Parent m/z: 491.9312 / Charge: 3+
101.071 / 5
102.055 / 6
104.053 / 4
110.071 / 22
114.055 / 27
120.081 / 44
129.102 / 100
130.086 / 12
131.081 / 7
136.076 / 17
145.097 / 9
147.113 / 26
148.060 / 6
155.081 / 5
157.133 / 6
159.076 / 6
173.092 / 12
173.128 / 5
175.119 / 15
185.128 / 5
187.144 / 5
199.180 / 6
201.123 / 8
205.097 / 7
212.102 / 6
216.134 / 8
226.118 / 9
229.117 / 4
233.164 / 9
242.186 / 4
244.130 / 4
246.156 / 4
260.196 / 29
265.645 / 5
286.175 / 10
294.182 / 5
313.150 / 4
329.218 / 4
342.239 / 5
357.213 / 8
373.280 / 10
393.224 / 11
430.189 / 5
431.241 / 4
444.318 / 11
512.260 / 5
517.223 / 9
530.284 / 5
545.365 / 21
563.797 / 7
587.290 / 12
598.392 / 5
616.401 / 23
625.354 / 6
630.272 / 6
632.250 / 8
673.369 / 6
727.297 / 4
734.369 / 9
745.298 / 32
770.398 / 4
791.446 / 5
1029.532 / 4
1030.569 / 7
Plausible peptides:
  (ac)-ADSKGEDLATAILK - high, 99%
Chemical formula: C63H108N16O24; Monoisotopic mass: 1472.7722 Da; Precursor error: -0.3 ppm; Intensity explained: 51%; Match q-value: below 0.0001; Taxon: Drosophila melanogaster; Observed mass: 1472.772 Da; Order not shown by the fragments: D2-K4, G5-E6
Peaks accounted for:
102.055,Imm-E
114.055,b1
129.102,y1-H2O
130.086,y1-NH3
147.113,y1
187.144,y3(2+)
226.118,internal-ATA-H2O
242.186,y2-H2O
244.130,internal-ATA
260.196,y2
286.175,internal-LAT
357.213,internal-LATA
373.280,y3
430.189,internal-KGED
444.318,y4
545.365,y5
598.392,y6-H2O
616.401,y6
630.272,b6
745.298,b7
1030.569,y10

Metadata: This sample is of Drosophila melanogaster origin. Proteins were subjected to digestion with trypsin. The mass spectrometer used was Q Exactive, with HCD as the fragmentation method.